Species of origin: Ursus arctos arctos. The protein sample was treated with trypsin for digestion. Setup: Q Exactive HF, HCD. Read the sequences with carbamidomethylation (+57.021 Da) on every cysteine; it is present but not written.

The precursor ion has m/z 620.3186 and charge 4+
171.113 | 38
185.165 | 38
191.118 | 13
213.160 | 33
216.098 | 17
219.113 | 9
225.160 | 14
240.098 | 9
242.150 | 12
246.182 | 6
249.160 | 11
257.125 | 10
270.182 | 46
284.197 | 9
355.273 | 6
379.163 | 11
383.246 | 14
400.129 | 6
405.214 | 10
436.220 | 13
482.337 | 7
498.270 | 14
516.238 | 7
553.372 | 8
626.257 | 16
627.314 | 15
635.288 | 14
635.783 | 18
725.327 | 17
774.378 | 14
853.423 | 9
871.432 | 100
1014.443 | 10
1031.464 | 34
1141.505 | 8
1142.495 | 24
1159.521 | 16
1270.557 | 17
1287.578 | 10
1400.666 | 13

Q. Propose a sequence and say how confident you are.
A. GLVLVAFSQYLQQCPFEDHVK [99%]

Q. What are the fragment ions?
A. b2+ at 171.113; internal-LV-CO at 185.165; internal-AF-CO at 191.118; internal-LV at 213.160; internal-SQ at 216.098; internal-AF at 219.113; internal-LQ at 242.150; y2+ at 246.182; internal-QQ at 257.125; b3+ at 270.182; internal-LVA at 284.197; internal-SQY at 379.163; y3+ at 383.246; internal-QYL at 405.214; y7++ at 436.220; b5+ at 482.337; y4+ at 498.270; y8++ at 516.238; b6+ at 553.372; internal-PFEDH at 626.257; y5+ at 627.314; y10-H2O++ at 635.288; y10-NH3++ at 635.783; internal-PFEDHV at 725.327; y6+ at 774.378; y7-H2O+ at 853.423; y7+ at 871.432; y8-NH3+ at 1014.443; y8+ at 1031.464; y9-H2O+ at 1141.505; y9-NH3+ at 1142.495; y9+ at 1159.521; y10-NH3+ at 1270.557; y10+ at 1287.578; y11+ at 1400.666